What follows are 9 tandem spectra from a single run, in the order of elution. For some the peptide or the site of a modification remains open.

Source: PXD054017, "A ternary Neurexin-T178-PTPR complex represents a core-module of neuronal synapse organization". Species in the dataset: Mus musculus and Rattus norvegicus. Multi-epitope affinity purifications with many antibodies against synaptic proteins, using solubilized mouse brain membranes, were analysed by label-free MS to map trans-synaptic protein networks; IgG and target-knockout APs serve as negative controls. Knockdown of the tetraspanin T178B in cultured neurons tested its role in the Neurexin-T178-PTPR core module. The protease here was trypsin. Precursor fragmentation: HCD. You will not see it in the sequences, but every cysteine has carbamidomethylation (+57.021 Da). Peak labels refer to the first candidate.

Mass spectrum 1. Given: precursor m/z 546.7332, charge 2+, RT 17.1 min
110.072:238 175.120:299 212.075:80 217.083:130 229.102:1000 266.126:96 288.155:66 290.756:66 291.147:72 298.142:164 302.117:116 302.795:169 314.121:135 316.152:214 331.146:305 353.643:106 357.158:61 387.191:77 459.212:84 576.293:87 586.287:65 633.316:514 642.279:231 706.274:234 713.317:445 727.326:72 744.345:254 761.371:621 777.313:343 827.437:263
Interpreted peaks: [(175.120, "y1"), (459.212, "y3"), (706.274, "y5"), (353.643, "y5 2+"), (777.313, "y6"), (217.083, "b2"), (316.152, "b3"), (387.191, "b4"), (642.279, "y5-CH4SO"), (713.317, "y6-CH4SO"), (298.142, "b3-H2O"), (288.155, "a3"), (110.072, "immonium H")]
Matches: {"[Formyl]-STVASCM[Oxidation]HR": "75%", "ST[Formyl]VASCM[Oxidation]HR": "5%", "S[Formyl]TVASCM[Oxidation]HR": "5%"}

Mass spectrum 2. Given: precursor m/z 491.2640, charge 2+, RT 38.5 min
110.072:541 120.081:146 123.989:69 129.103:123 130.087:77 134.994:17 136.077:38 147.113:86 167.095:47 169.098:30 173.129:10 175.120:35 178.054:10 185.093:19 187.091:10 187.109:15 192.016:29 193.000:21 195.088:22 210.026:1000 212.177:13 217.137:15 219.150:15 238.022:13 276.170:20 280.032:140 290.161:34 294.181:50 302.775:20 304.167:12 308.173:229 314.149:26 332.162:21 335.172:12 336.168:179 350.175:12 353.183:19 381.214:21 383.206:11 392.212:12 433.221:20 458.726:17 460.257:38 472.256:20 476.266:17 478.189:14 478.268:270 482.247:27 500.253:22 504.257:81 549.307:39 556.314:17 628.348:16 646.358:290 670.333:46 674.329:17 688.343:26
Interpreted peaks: [(147.113, "y1"), (294.181, "y2"), (381.214, "y3"), (478.268, "y4"), (549.307, "y5"), (646.358, "y6"), (392.212, "y7 2+"), (336.168, "b3"), (433.221, "b4"), (504.257, "b5"), (688.343, "b7"), (129.103, "y1-H2O"), (130.087, "y1-NH3"), (276.170, "y2-H2O"), (460.257, "y4-H2O"), (628.348, "y6-H2O"), (383.206, "y7-H2O 2+"), (670.333, "b7-H2O"), (308.173, "a3"), (476.266, "a5"), (167.095, "GH-CO internal"), (169.098, "PA internal"), (185.093, "PS internal"), (195.088, "GH internal"), (314.149, "PSF-H2O internal"), (332.162, "PSF internal"), (353.183, "PAPS internal"), (500.253, "PAPSF internal"), (110.072, "immonium H"), (120.081, "immonium F")]
Matches: {"[Formyl]-IGHPAPSFK": "85%"}
Monoisotopic mass: 980.5080 Da | Intensity explained: 61% | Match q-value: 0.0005 | Order not fixed by the main ion series: I1-G2

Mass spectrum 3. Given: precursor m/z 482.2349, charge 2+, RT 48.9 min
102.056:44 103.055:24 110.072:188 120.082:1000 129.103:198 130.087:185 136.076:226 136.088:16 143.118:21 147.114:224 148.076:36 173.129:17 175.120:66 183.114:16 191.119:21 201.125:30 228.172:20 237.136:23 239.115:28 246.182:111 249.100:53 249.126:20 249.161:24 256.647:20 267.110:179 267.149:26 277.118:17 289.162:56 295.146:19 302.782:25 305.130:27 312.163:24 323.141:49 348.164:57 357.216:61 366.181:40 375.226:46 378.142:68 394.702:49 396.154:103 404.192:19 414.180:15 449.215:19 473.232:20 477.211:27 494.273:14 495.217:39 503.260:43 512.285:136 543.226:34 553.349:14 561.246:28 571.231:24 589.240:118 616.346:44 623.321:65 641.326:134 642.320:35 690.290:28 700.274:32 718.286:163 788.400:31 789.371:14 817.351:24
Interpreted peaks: [(147.114, "y1"), (246.182, "y2"), (375.226, "y3"), (512.285, "y4"), (256.647, "y4 2+"), (641.326, "y5"), (788.400, "y6"), (394.702, "y6 2+"), (323.141, "b2"), (589.240, "b4"), (718.286, "b5"), (817.351, "b6"), (129.103, "y1-H2O"), (130.087, "y1-NH3"), (228.172, "y2-H2O"), (357.216, "y3-H2O"), (494.273, "y4-H2O"), (623.321, "y5-H2O"), (312.163, "y5-H2O 2+"), (305.130, "b2-H2O"), (571.231, "b4-H2O"), (700.274, "b5-H2O"), (148.076, "a1"), (295.146, "a2"), (561.246, "a4"), (690.290, "a5"), (473.232, "precursor-H2O 2+"), (239.115, "EH-CO internal"), (249.100, "EH-H2O internal"), (249.126, "FE-CO internal"), (267.110, "EH internal"), (277.118, "FE internal"), (366.181, "HEV internal"), (378.142, "EHE-H2O internal"), (396.154, "EHE internal"), (414.180, "FEH internal"), (543.226, "FEHE internal"), (102.056, "immonium E"), (110.072, "immonium H"), (120.082, "immonium F")]
Matches: {"[Formyl]-FFEHEVK": "90%"}
Monoisotopic mass: 962.4498 Da | Intensity explained: 80% | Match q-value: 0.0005 | Order not fixed by the main ion series: none

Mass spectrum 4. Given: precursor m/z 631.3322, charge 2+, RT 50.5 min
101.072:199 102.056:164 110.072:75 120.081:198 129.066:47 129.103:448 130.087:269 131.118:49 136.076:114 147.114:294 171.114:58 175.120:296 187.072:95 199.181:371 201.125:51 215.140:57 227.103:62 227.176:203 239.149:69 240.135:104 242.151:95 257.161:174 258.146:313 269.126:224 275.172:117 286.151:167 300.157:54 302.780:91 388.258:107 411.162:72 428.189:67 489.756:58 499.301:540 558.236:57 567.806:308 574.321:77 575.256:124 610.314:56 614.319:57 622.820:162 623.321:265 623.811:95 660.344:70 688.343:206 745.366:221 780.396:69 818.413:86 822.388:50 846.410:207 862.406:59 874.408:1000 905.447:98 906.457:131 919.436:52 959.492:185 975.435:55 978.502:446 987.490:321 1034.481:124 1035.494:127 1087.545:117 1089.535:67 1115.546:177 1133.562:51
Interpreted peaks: [(147.114, "y1"), (275.172, "y2"), (388.258, "y3"), (574.321, "y5"), (428.189, "b3"), (575.256, "b4"), (688.343, "b5"), (745.366, "b6"), (874.408, "b7"), (987.490, "b8"), (1115.546, "b9"), (129.103, "y1-H2O"), (130.087, "y1-NH3"), (257.161, "y2-H2O"), (258.146, "y2-NH3"), (411.162, "b3-NH3"), (558.236, "b4-NH3"), (660.344, "a5"), (846.410, "a7"), (959.492, "a8"), (622.820, "precursor-NH3 2+"), (300.157, "LGE internal"), (101.072, "immonium Q"), (102.056, "immonium E"), (120.081, "immonium F")]
Matches: {"[Formyl]-RNEFLGELQK": "65%"}

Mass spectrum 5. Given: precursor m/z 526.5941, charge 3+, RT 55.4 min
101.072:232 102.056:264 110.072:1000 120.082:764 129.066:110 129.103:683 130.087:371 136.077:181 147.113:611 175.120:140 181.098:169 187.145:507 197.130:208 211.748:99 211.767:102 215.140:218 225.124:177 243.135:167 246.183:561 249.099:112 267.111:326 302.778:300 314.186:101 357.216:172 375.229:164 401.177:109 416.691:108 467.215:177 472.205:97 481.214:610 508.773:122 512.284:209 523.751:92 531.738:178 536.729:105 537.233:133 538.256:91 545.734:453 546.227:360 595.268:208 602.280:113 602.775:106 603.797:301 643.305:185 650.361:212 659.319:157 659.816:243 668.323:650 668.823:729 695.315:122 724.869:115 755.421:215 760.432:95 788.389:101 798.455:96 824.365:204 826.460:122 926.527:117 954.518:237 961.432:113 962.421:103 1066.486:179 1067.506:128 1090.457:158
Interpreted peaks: [(147.113, "y1"), (246.183, "y2"), (375.229, "y3"), (512.284, "y4"), (788.389, "y6"), (603.797, "y9 2+"), (668.323, "y10 2+"), (724.869, "y11 2+"), (243.135, "b2"), (643.305, "b5"), (1066.486, "b8"), (602.280, "b9 2+"), (129.103, "y1-H2O"), (130.087, "y1-NH3"), (357.216, "y3-H2O"), (659.319, "y10-H2O 2+"), (659.816, "y10-NH3 2+"), (225.124, "b2-H2O"), (102.056, "a1"), (215.140, "a2"), (249.099, "EH-H2O internal"), (267.111, "EH internal"), (401.177, "EDR internal"), (110.072, "immonium H"), (120.082, "immonium F"), (668.823, "y10 2+ 13C")]
Matches: {"[Formyl]-TLEDRFFEHEVK": "85%"}
Monoisotopic mass: 1576.7522 Da | Intensity explained: 56% | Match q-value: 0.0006 | Order not fixed by the main ion series: D4-R5, F7-E8

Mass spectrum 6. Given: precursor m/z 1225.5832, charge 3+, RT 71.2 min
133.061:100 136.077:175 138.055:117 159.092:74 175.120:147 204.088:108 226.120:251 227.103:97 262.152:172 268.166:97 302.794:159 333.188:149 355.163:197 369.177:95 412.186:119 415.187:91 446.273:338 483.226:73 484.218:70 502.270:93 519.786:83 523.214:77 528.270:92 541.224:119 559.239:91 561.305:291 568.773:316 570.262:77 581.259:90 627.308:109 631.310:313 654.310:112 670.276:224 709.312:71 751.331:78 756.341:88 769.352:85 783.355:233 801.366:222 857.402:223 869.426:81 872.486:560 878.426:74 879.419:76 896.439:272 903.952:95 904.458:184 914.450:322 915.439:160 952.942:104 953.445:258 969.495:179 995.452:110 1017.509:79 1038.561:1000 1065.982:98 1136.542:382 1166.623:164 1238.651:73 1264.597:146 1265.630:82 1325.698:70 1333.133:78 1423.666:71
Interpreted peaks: [(175.120, "y1"), (262.152, "y2"), (333.188, "y3"), (446.273, "y4"), (561.305, "y5"), (872.486, "y8"), (1136.542, "y10"), (568.773, "y10 2+"), (1264.597, "y12"), (952.942, "y19 2+"), (1065.982, "y21 2+"), (559.239, "b6"), (801.366, "b8"), (914.450, "b9"), (1038.561, "y10-H3PO4"), (519.786, "y10-H3PO4 2+"), (1166.623, "y12-H3PO4"), (903.952, "y19-H3PO4 2+"), (369.177, "b4-H2O"), (541.224, "b6-H2O"), (670.276, "b7-H2O"), (783.355, "b8-H2O"), (896.439, "b9-H2O"), (226.120, "PQ internal"), (227.103, "EP internal"), (268.166, "PLG internal"), (355.163, "EPQ internal"), (412.186, "PQEG internal"), (415.187, "LGDE internal"), (502.270, "PLGYA internal"), (581.259, "PEPQE internal"), (631.310, "PLGYAE internal"), (136.077, "immonium Y"), (904.458, "y19-H3PO4 2+ 13C")]
Matches: {"EGSLGDELLPLGYAEPEPQEGASAGAPS[Phospho]PTLDLASR": "90%"}
Monoisotopic mass: 3673.7036 Da | Intensity explained: 70% | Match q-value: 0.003 | Organism: Rattus norvegicus | Order not fixed by the main ion series: E1-D6, E7-L8, P10-E15, P16-E17, P18-A24, G25-A26, P27-S28, P29-L31

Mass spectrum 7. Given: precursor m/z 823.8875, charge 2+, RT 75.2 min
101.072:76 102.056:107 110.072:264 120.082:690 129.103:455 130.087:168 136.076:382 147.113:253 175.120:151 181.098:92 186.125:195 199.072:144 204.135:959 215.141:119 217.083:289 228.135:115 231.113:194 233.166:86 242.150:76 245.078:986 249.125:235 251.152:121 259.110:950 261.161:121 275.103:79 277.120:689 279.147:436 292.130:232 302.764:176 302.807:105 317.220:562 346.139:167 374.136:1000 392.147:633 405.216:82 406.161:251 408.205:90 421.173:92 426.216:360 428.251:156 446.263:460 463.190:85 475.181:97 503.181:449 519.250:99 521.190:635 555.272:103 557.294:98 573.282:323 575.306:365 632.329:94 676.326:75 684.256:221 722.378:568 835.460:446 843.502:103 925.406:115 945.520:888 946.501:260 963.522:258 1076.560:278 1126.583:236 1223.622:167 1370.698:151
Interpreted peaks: [(147.113, "y1"), (204.135, "y2"), (317.220, "y3"), (446.263, "y4"), (575.306, "y5"), (722.378, "y6"), (835.460, "y7"), (963.522, "y8"), (1126.583, "y9"), (277.120, "b2"), (392.147, "b3"), (521.190, "b4"), (684.256, "b5"), (925.406, "b7"), (129.103, "y1-H2O"), (130.087, "y1-NH3"), (186.125, "y2-H2O"), (428.251, "y4-H2O"), (557.294, "y5-H2O"), (946.501, "y8-NH3"), (259.110, "b2-H2O"), (374.136, "b3-H2O"), (503.181, "b4-H2O"), (249.125, "a2"), (199.072, "TD-H2O internal"), (217.083, "TD internal"), (233.166, "LF-CO internal"), (242.150, "QL internal"), (245.078, "DE internal"), (261.161, "LF internal"), (292.130, "YQ internal"), (405.216, "YQL internal"), (406.161, "FEE internal"), (421.173, "EYQ internal"), (519.250, "LFEE internal"), (101.072, "immonium Q"), (102.056, "immonium E"), (120.082, "immonium F"), (136.076, "immonium Y")]
Matches: {"[Formyl]-FTDEYQLFEELGK": "90%"}
Monoisotopic mass: 1645.7512 Da | Intensity explained: 74% | Order not fixed by the main ion series: F1-T2

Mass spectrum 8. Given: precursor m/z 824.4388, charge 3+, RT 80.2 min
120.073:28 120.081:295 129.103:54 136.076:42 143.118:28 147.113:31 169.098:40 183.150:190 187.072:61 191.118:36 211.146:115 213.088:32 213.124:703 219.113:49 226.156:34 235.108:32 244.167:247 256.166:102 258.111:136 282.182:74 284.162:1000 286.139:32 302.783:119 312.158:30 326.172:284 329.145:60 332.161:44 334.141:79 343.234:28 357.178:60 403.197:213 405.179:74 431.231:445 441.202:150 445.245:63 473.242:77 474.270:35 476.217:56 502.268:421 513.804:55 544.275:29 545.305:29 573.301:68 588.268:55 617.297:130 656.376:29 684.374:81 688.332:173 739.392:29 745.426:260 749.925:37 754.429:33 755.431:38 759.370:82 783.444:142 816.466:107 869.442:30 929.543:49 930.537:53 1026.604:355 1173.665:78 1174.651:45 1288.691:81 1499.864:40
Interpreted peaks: [(147.113, "y1"), (244.167, "y2"), (343.234, "y3"), (745.426, "y7"), (816.466, "y8"), (929.543, "y9"), (1026.604, "y10"), (513.804, "y10 2+"), (1173.665, "y11"), (1288.691, "y12"), (749.925, "y14 2+"), (213.124, "b2"), (284.162, "b3"), (431.231, "b4"), (502.268, "b5"), (617.297, "b6"), (688.332, "b7"), (759.370, "b8"), (129.103, "y1-H2O"), (226.156, "y2-H2O"), (256.166, "a3"), (474.270, "a5"), (169.098, "AP internal"), (183.150, "PI-CO internal"), (187.072, "AD internal"), (191.118, "AF-CO internal"), (211.146, "PI internal"), (213.088, "DP internal"), (219.113, "AF internal"), (235.108, "AY internal"), (258.111, "ADA internal"), (282.182, "PLA internal"), (286.139, "AVD internal"), (312.158, "VDP internal"), (326.172, "DPI internal"), (329.145, "ADAA internal"), (332.161, "PAY internal"), (334.141, "FAD internal"), (357.178, "DAAV internal"), (403.197, "APAY internal"), (405.179, "AFAD internal"), (441.202, "DPID internal"), (473.242, "PIDF internal"), (120.081, "immonium F"), (136.076, "immonium Y")]
Matches: {"[Formyl]-IAAFADAAVDPIDFPLAPAYAVPK": "90%"}
Monoisotopic mass: 2470.2784 Da | Intensity explained: 87% | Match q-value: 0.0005 | Order not fixed by the main ion series: I1-A2, V9-D10, P11-I12, P18-A21

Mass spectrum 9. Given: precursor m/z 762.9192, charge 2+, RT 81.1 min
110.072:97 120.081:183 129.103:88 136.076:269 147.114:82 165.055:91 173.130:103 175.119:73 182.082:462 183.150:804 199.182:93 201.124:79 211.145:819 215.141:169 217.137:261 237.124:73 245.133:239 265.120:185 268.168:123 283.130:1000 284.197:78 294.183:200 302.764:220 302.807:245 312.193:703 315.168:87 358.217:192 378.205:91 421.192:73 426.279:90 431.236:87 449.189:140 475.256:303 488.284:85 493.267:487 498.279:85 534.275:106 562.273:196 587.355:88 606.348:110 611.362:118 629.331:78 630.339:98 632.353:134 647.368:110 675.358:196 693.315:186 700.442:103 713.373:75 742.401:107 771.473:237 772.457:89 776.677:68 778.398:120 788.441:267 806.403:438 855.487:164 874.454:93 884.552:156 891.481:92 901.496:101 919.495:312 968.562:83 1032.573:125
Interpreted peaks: [(182.082, "y1"), (283.130, "y2"), (493.267, "y4"), (606.348, "y5"), (245.133, "b2"), (358.217, "b3"), (693.315, "b6"), (806.403, "b7"), (919.495, "b8"), (1032.573, "b9"), (265.120, "y2-H2O"), (378.205, "y3-H2O"), (475.256, "y4-H2O"), (742.401, "b7-CH4SO"), (855.487, "b8-CH4SO"), (217.137, "a2"), (284.197, "GLL internal"), (294.183, "PLT-H2O internal"), (312.193, "PLT internal"), (431.236, "M[Oxidation]GLL internal"), (449.189, "LMM[Oxidation]G internal"), (136.076, "immonium Y")]
Matches: {"MLLMM[Oxidation]GLLLPLTY": "60%", "MLLM[Oxidation]MGLLLPLTY": "35%"}